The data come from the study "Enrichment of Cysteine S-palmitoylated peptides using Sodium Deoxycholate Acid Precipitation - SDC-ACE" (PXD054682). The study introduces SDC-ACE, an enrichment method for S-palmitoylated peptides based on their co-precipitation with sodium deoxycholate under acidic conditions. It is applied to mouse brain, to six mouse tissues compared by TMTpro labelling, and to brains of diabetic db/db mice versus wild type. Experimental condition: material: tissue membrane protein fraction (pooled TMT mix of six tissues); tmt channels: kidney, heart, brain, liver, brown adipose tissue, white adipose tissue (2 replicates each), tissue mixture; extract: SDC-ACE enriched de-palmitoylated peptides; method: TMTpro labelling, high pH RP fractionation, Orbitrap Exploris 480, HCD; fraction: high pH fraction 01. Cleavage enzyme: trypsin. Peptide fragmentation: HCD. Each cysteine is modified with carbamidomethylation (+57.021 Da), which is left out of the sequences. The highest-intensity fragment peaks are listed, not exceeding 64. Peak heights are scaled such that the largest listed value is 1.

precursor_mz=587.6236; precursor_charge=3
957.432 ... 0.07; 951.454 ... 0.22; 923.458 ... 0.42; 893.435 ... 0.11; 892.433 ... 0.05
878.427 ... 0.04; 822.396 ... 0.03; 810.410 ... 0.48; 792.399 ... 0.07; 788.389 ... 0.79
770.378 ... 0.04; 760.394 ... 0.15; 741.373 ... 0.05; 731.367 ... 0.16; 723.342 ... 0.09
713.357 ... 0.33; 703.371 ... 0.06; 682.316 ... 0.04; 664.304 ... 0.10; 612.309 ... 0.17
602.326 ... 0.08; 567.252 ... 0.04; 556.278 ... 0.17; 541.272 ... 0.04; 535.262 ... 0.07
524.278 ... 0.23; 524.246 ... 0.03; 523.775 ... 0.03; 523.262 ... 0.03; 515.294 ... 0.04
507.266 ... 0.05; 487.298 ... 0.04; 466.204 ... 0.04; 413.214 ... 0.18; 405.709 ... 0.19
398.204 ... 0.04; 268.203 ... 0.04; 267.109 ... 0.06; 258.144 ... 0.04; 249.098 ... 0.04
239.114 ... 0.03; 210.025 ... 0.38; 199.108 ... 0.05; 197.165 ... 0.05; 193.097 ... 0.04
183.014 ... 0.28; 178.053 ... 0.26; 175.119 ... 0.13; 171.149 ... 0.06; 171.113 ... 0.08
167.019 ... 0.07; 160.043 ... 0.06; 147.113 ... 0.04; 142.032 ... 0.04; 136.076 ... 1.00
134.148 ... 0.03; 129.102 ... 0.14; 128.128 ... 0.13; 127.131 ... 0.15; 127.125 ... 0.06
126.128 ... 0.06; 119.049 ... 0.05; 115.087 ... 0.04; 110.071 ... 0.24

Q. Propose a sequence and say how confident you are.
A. ASRSLSEGYPTAQHEK
ID confidence: 0.99
Runners-up: none

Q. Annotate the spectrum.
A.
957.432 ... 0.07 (?); 951.454 ... 0.22 (b9); 923.458 ... 0.42 (a9); 893.435 ... 0.11 (?); 892.433 ... 0.05 (?)
878.427 ... 0.04 (?); 822.396 ... 0.03 (?); 810.410 ... 0.48 (y7); 792.399 ... 0.07 (y7-H2O); 788.389 ... 0.79 (b8)
770.378 ... 0.04 (b8-H2O); 760.394 ... 0.15 (a8); 741.373 ... 0.05 (?); 731.367 ... 0.16 (b7); 723.342 ... 0.09 (?)
713.357 ... 0.33 (y6); 703.371 ... 0.06 (a7); 682.316 ... 0.04 (?); 664.304 ... 0.10 (internal PTAQHE); 612.309 ... 0.17 (y5)
602.326 ... 0.08 (b6); 567.252 ... 0.04 (?); 556.278 ... 0.17 (?); 541.272 ... 0.04 (y4); 535.262 ... 0.07 (internal PTAQH)
524.278 ... 0.23 (?); 524.246 ... 0.03 (y4-NH3); 523.775 ... 0.03 (?); 523.262 ... 0.03 (y4-H2O); 515.294 ... 0.04 (b5)
507.266 ... 0.05 (?); 487.298 ... 0.04 (a5); 466.204 ... 0.04 (internal AQHE); 413.214 ... 0.18 (y3); 405.709 ... 0.19 (y7++)
398.204 ... 0.04 (internal PTAQ); 268.203 ... 0.04 (?); 267.109 ... 0.06 (internal HE); 258.144 ... 0.04 (y2-H2O); 249.098 ... 0.04 (internal HE-H2O)
239.114 ... 0.03 (internal HE-CO); 210.025 ... 0.38 (?); 199.108 ... 0.05 (internal PT); 197.165 ... 0.05 (?); 193.097 ... 0.04 (b4-NH3++)
183.014 ... 0.28 (?); 178.053 ... 0.26 (?); 175.119 ... 0.13 (?); 171.149 ... 0.06 (?); 171.113 ... 0.08 (internal PT-CO)
167.019 ... 0.07 (?); 160.043 ... 0.06 (?); 147.113 ... 0.04 (y1); 142.032 ... 0.04 (?); 136.076 ... 1.00 (imm Y)
134.148 ... 0.03 (?); 129.102 ... 0.14 (y1-H2O); 128.128 ... 0.13 (?); 127.131 ... 0.15 (?); 127.125 ... 0.06 (?)
126.128 ... 0.06 (?); 119.049 ... 0.05 (?); 115.087 ... 0.04 (?); 110.071 ... 0.24 (imm H)

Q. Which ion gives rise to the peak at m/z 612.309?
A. m/z 612.309 is due to y5, that is, the last 5 residues (AQHEK), charge 1+.